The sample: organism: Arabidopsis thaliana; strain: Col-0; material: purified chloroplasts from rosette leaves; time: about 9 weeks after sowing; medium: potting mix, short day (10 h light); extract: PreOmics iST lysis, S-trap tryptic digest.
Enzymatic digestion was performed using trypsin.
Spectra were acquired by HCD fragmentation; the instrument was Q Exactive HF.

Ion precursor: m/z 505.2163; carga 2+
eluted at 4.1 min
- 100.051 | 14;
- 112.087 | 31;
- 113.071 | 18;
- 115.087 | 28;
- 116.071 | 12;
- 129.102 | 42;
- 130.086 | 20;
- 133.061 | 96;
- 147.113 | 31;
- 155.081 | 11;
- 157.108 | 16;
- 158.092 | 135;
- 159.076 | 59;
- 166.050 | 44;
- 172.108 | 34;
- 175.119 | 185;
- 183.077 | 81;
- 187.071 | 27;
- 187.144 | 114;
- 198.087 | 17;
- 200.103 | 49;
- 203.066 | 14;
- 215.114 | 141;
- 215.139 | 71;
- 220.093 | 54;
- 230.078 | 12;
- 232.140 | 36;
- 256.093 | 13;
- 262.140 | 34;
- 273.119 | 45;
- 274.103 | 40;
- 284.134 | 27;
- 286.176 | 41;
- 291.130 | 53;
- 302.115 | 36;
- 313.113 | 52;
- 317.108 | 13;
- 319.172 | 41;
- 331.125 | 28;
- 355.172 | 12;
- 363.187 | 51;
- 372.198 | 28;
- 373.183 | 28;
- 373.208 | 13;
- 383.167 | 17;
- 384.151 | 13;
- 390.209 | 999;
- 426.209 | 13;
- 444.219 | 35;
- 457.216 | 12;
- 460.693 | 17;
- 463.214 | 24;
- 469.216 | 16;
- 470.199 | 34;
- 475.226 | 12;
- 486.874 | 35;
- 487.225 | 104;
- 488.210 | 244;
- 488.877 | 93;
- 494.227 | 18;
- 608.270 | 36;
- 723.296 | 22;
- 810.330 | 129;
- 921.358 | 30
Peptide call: AQSDNMTDK [strong, 90%]
Modifications: none
Formula: C38H64N12O18S
Precursor error: -0.2 ppm
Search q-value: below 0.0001
Observed mass: 1008.418 Da
Peak annotations:
- y1-H2O, 129.102
- y1-NH3, 130.086
- y1, 147.113
- a2, 172.108
- b2-NH3, 183.077
- b2, 200.103
- y2, 262.140
- y3, 363.187
- b4-H2O, 384.151
- y8-H2O^2, 460.693
- y4, 494.227
- y5, 608.270
- y6, 723.296
- y7, 810.330
- y8-NH3, 921.358